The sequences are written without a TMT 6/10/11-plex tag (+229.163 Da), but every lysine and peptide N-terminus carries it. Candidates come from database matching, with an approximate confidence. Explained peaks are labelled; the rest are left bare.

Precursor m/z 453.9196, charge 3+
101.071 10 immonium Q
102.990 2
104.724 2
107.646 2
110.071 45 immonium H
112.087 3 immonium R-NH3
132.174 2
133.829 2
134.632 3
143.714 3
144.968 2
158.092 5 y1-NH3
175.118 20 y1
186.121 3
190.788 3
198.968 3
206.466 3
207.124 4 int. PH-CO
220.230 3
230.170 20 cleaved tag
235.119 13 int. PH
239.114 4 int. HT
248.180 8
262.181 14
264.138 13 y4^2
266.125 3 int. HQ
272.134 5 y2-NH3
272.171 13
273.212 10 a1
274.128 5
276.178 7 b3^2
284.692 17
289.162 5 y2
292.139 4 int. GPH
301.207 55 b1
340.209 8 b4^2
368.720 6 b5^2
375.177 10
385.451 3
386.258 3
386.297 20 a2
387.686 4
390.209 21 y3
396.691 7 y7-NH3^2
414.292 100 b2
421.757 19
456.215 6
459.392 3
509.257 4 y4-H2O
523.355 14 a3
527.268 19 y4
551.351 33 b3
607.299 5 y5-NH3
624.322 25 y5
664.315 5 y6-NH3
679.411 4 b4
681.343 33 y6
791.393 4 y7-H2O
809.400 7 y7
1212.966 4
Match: ALHQGPHTNR
Probability correct: 0.99
Mods: only the fixed ones | Theoretical neutral mass: 1358.7370 Da | Precursor mass error: -0.0 ppm | Intensity explained: 79% | Cleavages seen: 9 of 9 | Observed mass: 1358.737 Da | Cleavage: one end was not made by the enzyme

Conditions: The sample under study is from Canis lupus familiaris. Proteolysis was carried out with trypsin. Mass spectrometer: Orbitrap Fusion Lumos.